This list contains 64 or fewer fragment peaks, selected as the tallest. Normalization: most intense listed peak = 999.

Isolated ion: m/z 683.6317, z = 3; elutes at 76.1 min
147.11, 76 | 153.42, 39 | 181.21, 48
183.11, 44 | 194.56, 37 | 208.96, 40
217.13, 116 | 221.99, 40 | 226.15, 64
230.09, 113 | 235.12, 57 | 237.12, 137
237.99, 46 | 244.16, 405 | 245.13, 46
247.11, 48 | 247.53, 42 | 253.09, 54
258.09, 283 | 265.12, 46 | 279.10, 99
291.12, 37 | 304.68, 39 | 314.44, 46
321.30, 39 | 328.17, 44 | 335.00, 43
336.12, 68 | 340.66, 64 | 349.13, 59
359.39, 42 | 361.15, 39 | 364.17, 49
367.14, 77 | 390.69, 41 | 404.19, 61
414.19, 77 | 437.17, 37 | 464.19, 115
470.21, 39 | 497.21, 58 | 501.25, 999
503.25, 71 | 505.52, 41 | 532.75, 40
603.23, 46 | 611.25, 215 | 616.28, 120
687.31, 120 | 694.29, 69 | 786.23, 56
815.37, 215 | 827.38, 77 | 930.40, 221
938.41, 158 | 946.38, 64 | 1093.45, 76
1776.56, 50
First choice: FPHDNPFTYDGAADPC(+57.02)PK (0.99)
Mods: carbamidomethylation on C16 | Precursor mass error: -0.1 ppm | Intensity explained: 75% | Backbone bonds with an ion: 12 of 17 | From protein: Saxitoxin and tetrodotoxin-binding protein 1-like (LOC115577674, A0A671UWA6) | Residues: 184-201 | Neutral mass: 2047.873 Da | Order not shown by the fragments: F1-P2, H3-D4, P6-T8, G11-A12
Fragment assignments: 501.25 (y(4)), 244.16 (y(2)), 258.09 (internal-PC(+57.02)), 930.40 (y(9)), 611.25 (b(5)), 815.37 (y(8)), 938.41 (b(8)-H2O), 237.12 (internal-TY-CO), 616.28 (y(5)), 687.31 (y(6)), 217.13 (a(2)), 464.19 (internal-PHDN), 230.09 (internal-PC(+57.02)-CO), 279.10 (internal-YD), 367.14 (internal-HDN), 147.11 (y(1)), 1093.45 (y(10)), 336.12 (internal-YDG), 226.15 (y(2)-H2O), 404.19 (y(3)), 497.21 (b(4)), 235.12 (internal-PH), 253.09 (internal-HD), 364.17 (b(3)-H2O), 247.11 (internal-TY-H2O), 265.12 (internal-TY), 245.13 (b(2)), 470.21 (b(8)-NH3^2), 437.17 (internal-TYDG)

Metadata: The sample originates from Sparus aurata. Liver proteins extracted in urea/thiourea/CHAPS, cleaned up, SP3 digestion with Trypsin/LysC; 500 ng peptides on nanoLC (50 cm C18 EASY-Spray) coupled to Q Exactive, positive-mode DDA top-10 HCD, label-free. Experimental condition: material: liver; trial: net handling; time: 45 days. The protease here was trypsin. Source instrument: Q Exactive.